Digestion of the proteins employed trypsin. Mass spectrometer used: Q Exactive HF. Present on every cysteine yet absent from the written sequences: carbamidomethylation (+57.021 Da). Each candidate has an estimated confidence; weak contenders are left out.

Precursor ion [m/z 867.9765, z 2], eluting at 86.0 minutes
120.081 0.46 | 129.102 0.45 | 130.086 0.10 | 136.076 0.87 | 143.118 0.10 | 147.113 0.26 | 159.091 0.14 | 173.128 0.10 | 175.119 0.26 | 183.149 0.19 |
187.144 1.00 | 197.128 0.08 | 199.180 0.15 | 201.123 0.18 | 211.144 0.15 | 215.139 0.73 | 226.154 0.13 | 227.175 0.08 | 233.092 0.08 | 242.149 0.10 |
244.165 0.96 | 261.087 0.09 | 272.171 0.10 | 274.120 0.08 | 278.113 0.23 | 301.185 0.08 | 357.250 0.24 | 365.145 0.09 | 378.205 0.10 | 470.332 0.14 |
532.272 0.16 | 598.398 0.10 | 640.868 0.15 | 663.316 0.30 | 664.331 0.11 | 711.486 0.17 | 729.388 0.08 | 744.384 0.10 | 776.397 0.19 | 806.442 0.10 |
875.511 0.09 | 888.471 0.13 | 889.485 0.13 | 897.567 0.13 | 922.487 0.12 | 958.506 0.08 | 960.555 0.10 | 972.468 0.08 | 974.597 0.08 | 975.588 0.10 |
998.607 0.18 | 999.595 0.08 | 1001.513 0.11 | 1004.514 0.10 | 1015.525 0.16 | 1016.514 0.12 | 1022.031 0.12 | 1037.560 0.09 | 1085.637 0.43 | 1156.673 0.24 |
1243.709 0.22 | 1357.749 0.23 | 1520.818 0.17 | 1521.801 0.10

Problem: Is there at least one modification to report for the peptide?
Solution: Nope.

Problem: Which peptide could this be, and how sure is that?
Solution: TLYNSASTWLQLLPK (99%)

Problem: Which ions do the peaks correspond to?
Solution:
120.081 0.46 [n/a] | 129.102 0.45 [y(1)-18] | 130.086 0.10 [y(1)-17] | 136.076 0.87 [immonium Y] | 143.118 0.10 [n/a] | 147.113 0.26 [y(1)] | 159.091 0.14 [immonium W] | 173.128 0.10 [n/a] | 175.119 0.26 [n/a] | 183.149 0.19 [int. LP-28] |
187.144 1.00 [a(2)] | 197.128 0.08 [b(2)-18] | 199.180 0.15 [int. LL-28] | 201.123 0.18 [n/a] | 211.144 0.15 [int. LP] | 215.139 0.73 [b(2)] | 226.154 0.13 [y(2)-18] | 227.175 0.08 [int. LL] | 233.092 0.08 [n/a] | 242.149 0.10 [int. LQ] |
244.165 0.96 [y(2)] | 261.087 0.09 [n/a] | 272.171 0.10 [n/a] | 274.120 0.08 [n/a] | 278.113 0.23 [int. YN] | 301.185 0.08 [n/a] | 357.250 0.24 [y(3)] | 365.145 0.09 [int. YNS] | 378.205 0.10 [b(3)] | 470.332 0.14 [y(4)] |
532.272 0.16 [n/a] | 598.398 0.10 [y(5)] | 640.868 0.15 [n/a] | 663.316 0.30 [n/a] | 664.331 0.11 [n/a] | 711.486 0.17 [y(6)] | 729.388 0.08 [n/a] | 744.384 0.10 [n/a] | 776.397 0.19 [n/a] | 806.442 0.10 [n/a] |
875.511 0.09 [n/a] | 888.471 0.13 [n/a] | 889.485 0.13 [n/a] | 897.567 0.13 [y(7)] | 922.487 0.12 [n/a] | 958.506 0.08 [n/a] | 960.555 0.10 [n/a] | 972.468 0.08 [n/a] | 974.597 0.08 [n/a] | 975.588 0.10 [n/a] |
998.607 0.18 [y(8)] | 999.595 0.08 [n/a] | 1001.513 0.11 [n/a] | 1004.514 0.10 [n/a] | 1015.525 0.16 [n/a] | 1016.514 0.12 [n/a] | 1022.031 0.12 [n/a] | 1037.560 0.09 [n/a] | 1085.637 0.43 [y(9)] | 1156.673 0.24 [y(10)] |
1243.709 0.22 [y(11)] | 1357.749 0.23 [y(12)] | 1520.818 0.17 [y(13)] | 1521.801 0.10 [n/a]